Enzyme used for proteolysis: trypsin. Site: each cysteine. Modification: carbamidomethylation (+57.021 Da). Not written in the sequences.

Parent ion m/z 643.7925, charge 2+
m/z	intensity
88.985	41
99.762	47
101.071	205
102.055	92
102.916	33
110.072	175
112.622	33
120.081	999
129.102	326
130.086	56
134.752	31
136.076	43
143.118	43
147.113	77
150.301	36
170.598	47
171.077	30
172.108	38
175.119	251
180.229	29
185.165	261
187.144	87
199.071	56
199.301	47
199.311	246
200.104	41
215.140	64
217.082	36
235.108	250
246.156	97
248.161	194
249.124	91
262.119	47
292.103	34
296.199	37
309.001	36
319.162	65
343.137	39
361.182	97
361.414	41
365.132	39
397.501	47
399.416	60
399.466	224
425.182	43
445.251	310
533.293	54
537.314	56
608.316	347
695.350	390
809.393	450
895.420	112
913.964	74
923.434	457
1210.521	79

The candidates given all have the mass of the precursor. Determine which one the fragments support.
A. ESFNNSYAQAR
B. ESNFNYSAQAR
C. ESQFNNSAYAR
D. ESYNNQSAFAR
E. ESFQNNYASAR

ESFNNSYAQAR (A). Ion matches (b and y): 8 for A, 6 for B, 3 for C, 3 for D and 4 for E.

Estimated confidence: confident
Peak annotations: 101.071 Imm-Q | 102.055 a1 | 120.081 Imm-F | 136.076 Imm-Y | 172.108 int AQ-CO | 175.119 y1 | 199.071 b2-H2O | 200.104 int AQ | 217.082 b2 | 235.108 int SF | 246.156 y2 | 262.119 int FN | 445.251 y4 | 608.316 y5 | 695.350 y6 | 809.393 y7 | 923.434 y8